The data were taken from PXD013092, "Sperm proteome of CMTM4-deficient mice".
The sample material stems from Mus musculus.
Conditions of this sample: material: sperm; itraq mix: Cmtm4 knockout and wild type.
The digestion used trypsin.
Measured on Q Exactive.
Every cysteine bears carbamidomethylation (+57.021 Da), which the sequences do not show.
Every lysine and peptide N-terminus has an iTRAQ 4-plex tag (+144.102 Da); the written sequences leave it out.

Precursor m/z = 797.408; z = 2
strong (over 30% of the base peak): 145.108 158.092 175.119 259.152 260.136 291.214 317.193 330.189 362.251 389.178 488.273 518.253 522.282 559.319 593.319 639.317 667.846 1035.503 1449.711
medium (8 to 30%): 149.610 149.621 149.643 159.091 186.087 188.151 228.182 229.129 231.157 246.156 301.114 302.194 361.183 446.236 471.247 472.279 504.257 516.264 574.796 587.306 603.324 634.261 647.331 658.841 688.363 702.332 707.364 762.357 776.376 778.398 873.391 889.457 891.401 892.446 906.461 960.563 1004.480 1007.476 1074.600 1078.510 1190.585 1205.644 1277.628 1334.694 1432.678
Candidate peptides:
1) DEMNKEIEAAR [0.99]
Intensity explained: 42%
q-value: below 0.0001
Protein match: Outer dense fiber protein 2 (Odf2, A3KGV1)
Location: 576-586
Protein's organism: Mus musculus
Observed mass: 1592.801 Da
Fragment annotation: [(175.119, "y1 +R"), (246.156, "y2 +A"), (317.193, "y3 +A"), (446.236, "y4 +E"), (559.319, "y5 +I"), (688.363, "y6 +E"), (960.563, "y7 +K"), (1074.600, "y8 +N"), (1205.644, "y9 +M"), (603.324, "y9 2+"), (1334.694, "y10 +E"), (667.846, "y10 2+"), (260.136, "b1 +D"), (389.178, "b2 +E"), (634.261, "b4 +MN"), (906.461, "b5 +K"), (1035.503, "b6 +E"), (518.253, "b6 2+"), (574.796, "b7 2+ +I"), (1277.628, "b8 +E"), (639.317, "b8 2+"), (158.092, "y1-NH3"), (229.129, "y2-NH3"), (658.841, "y10-H2O 2+"), (361.183, "a2"), (647.331, "int EMNK"), (145.108, "tag ion")]